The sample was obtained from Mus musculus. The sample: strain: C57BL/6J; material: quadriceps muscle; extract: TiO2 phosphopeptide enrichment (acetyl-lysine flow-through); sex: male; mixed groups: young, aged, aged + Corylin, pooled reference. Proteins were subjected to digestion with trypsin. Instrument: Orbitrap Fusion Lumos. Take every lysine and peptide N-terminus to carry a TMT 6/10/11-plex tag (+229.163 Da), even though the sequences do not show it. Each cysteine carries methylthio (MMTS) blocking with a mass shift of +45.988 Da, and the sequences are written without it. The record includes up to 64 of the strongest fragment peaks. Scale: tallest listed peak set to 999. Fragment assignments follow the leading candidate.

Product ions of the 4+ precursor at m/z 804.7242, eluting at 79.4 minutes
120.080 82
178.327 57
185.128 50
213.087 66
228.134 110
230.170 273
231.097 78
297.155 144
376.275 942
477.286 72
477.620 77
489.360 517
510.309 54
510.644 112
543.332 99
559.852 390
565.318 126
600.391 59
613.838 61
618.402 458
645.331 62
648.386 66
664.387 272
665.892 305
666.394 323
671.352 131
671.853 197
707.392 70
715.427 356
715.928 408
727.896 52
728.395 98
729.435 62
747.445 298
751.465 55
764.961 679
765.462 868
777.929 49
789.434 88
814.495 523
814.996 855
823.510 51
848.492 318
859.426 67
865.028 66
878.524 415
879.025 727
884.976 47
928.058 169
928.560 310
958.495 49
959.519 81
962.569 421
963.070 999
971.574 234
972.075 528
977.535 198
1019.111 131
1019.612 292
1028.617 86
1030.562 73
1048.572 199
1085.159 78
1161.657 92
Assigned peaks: 120.080: Imm-F, 185.128: LA internal, 213.087: PD internal, 228.134: VQ internal, 230.170: whole tag, 231.097: ET internal, 376.275: y1+, 489.360: y2+, 559.852: b6++, 565.318: b3+, 600.391: y3-H2O+, 618.402: y3+, 664.387: b4+, 665.892: b8++, 666.394: b8++ isotope, 715.427: b9++, 715.928: b9++ isotope, 729.435: y4-H2O+, 747.445: y4+, 764.961: b10++, 765.462: b10++ isotope, 814.495: b11++, 814.996: b11++ isotope, 848.492: y5+, 878.524: b12++, 879.025: b12++ isotope, 928.058: b13++, 928.560: b13++ isotope, 959.519: y6-H2O+, 962.569: b14-H2O++, 963.070: b14-NH3++, 971.574: b14++, 972.075: b14++ isotope, 977.535: y6+, 1019.111: b15-H2O++, 1019.612: b15-NH3++, 1030.562: y7-H2O+, 1048.572: y7+, 1161.657: y8+
Call: FSTVPKPDVVVQVSILAETEEIK - 99%
PTMs: only the fixed ones | Calculated mass: 3214.8673 Da | Precursor error: +0.1 ppm | Explained intensity: 87% | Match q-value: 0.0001 | Protein's organism: Mus musculus | Residues whose order the peaks leave open: F1-T3, P5-K6, P7-D8